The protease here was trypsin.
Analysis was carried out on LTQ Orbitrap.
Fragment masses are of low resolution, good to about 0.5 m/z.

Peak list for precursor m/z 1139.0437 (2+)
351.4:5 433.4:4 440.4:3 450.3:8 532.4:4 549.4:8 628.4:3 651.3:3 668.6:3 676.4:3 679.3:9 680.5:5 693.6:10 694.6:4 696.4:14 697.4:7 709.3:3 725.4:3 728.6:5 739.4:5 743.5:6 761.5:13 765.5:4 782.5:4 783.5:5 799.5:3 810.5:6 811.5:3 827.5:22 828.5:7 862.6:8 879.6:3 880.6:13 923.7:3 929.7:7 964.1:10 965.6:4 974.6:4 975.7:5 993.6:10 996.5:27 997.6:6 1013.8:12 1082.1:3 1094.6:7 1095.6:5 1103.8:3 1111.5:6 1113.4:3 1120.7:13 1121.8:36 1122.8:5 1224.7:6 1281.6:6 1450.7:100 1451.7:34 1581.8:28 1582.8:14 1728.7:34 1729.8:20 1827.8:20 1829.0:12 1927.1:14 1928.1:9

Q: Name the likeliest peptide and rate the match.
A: NHVVVFMPEIDKETMGGSMR
Confidence in the match: 99%

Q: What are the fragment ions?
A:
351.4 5 b3
433.4 4 b4-17
440.4 3 none
450.3 8 y4 or b4
532.4 4 b5-17
549.4 8 b5
628.4 3 none
651.3 3 none
668.6 3 none
676.4 3 none
679.3 9 b6-17
680.5 5 none
693.6 10 none
694.6 4 none
696.4 14 b6
697.4 7 b6 isotope
709.3 3 none
725.4 3 none
728.6 5 none
739.4 5 y7
743.5 6 none
761.5 13 none
765.5 4 none
782.5 4 y14-18^2
783.5 5 none
799.5 3 a7
810.5 6 b7-17
811.5 3 b7-17 isotope
827.5 22 b7
828.5 7 b7 isotope
862.6 8 none
879.6 3 none
880.6 13 none
923.7 3 none
929.7 7 none
964.1 10 y17^2
965.6 4 none
974.6 4 none
975.7 5 none
993.6 10 none
996.5 27 y9
997.6 6 y9 isotope
1013.8 12 y18^2
1082.1 3 y19^2
1094.6 7 y10-17
1095.6 5 y10-17 isotope
1103.8 3 none
1111.5 6 y10
1113.4 3 none
1120.7 13 none
1121.8 36 none
1122.8 5 none
1224.7 6 y11
1281.6 6 b11
1450.7 100 y13
1451.7 34 y13 isotope
1581.8 28 y14
1582.8 14 y14 isotope
1728.7 34 y15
1729.8 20 y15 isotope
1827.8 20 y16 or b16
1829.0 12 none
1927.1 14 y17
1928.1 9 y17 isotope

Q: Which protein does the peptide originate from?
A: CTP synthase 1 (URA7, P28274), residues 437 to 456.